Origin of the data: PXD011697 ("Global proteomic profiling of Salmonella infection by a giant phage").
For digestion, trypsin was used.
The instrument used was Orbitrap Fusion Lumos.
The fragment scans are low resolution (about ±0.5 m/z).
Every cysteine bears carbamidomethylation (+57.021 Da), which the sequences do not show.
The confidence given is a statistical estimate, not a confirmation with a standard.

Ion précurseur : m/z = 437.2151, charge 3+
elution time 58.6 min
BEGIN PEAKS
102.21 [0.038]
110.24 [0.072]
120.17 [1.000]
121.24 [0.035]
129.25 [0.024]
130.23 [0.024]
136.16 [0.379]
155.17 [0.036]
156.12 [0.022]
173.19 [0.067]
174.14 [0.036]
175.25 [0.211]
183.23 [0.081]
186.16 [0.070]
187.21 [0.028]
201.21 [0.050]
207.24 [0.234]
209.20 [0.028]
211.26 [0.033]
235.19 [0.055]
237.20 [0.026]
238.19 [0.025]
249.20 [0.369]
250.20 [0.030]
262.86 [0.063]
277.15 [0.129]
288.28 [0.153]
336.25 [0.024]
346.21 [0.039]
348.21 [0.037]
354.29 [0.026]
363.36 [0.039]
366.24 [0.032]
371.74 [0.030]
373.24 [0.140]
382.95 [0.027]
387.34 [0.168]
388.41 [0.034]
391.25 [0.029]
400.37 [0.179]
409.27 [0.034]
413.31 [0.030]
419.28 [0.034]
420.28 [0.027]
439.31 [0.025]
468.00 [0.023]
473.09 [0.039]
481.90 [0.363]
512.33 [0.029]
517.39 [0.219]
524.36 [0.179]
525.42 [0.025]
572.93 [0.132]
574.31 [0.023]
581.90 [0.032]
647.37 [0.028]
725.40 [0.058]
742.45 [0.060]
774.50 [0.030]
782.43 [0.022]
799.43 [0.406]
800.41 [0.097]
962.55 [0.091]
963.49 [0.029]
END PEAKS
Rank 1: FEAYGW[Dioxidation]HVIR, probability 90%
PTMs: dioxidation on W6; Calculated mass: 1308.6251 Da; Explained intensity: 71%; Backbone bonds with an ion: 9 of 9; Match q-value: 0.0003; Order not shown by the fragments: none
Assignments:
BEGIN PEAKS
102.21 [0.038] "unassigned"
110.24 [0.072] "imm(H)"
120.17 [1.000] "imm(F)"
121.24 [0.035] "unassigned"
129.25 [0.024] "unassigned"
130.23 [0.024] "unassigned"
136.16 [0.379] "imm(Y)"
155.17 [0.036] "unassigned"
156.12 [0.022] "unassigned"
173.19 [0.067] "unassigned"
174.14 [0.036] "unassigned"
175.25 [0.211] "y1"
183.23 [0.081] "unassigned"
186.16 [0.070] "unassigned"
187.21 [0.028] "unassigned"
201.21 [0.050] "unassigned"
207.24 [0.234] "unassigned"
209.20 [0.028] "unassigned"
211.26 [0.033] "unassigned"
235.19 [0.055] "unassigned"
237.20 [0.026] "unassigned"
238.19 [0.025] "unassigned"
249.20 [0.369] "a2"
250.20 [0.030] "unassigned"
262.86 [0.063] "unassigned"
277.15 [0.129] "b2"
288.28 [0.153] "y2"
336.25 [0.024] "unassigned"
346.21 [0.039] "unassigned"
348.21 [0.037] "b3"
354.29 [0.026] "unassigned"
363.36 [0.039] "unassigned"
366.24 [0.032] "unassigned"
371.74 [0.030] "y5^2"
373.24 [0.140] "unassigned"
382.95 [0.027] "unassigned"
387.34 [0.168] "y3"
388.41 [0.034] "y3 13C"
391.25 [0.029] "unassigned"
400.37 [0.179] "y6^2"
409.27 [0.034] "unassigned"
413.31 [0.030] "unassigned"
419.28 [0.034] "unassigned"
420.28 [0.027] "unassigned"
439.31 [0.025] "unassigned"
468.00 [0.023] "unassigned"
473.09 [0.039] "unassigned"
481.90 [0.363] "y7^2"
512.33 [0.029] "unassigned"
517.39 [0.219] "y8^2"
524.36 [0.179] "y4"
525.42 [0.025] "y4 13C"
572.93 [0.132] "y9-18^2"
574.31 [0.023] "unassigned"
581.90 [0.032] "y9^2"
647.37 [0.028] "unassigned"
725.40 [0.058] "unassigned"
742.45 [0.060] "y5"
774.50 [0.030] "unassigned"
782.43 [0.022] "unassigned"
799.43 [0.406] "y6"
800.41 [0.097] "y6 13C"
962.55 [0.091] "y7"
963.49 [0.029] "y7 13C"
END PEAKS